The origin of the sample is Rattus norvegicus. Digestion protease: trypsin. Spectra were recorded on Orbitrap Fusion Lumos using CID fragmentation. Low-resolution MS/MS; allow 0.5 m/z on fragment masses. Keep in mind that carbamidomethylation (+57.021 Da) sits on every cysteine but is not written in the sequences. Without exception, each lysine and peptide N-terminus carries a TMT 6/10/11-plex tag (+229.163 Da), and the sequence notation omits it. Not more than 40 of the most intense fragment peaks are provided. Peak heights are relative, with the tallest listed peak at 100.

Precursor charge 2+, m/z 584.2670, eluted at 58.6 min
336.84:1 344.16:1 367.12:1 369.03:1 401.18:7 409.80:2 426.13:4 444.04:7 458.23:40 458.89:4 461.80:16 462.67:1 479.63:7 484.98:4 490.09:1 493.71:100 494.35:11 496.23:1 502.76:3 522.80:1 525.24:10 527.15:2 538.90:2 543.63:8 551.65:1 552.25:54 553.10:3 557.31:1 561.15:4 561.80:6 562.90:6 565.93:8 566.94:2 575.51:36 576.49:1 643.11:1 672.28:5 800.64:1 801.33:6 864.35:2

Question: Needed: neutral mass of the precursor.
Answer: A neutral mass of 1166.519 Da follows from (m/z − 1.00728) × 2.

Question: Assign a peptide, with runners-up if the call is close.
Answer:
* GTHM(+15.99)ENAY	98%

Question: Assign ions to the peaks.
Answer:
458.23 b6(2+)
493.71 b7(2+)
525.24 b3
575.51 precursor-H2O(2+)
672.28 b4
801.33 b5
864.35 y7-NH3

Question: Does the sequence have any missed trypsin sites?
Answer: No missed sites.

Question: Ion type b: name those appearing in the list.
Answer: b3, b4, b5, b6 and b7.

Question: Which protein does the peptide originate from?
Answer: Hydroxymethylglutaryl-CoA synthase, mitochondrial (Hmgcs2, P22791), residues 232 to 239.

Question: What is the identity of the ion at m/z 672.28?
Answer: At m/z 672.28 the ion is b4, which denotes the first 4 residues (GTHM), charge 1+.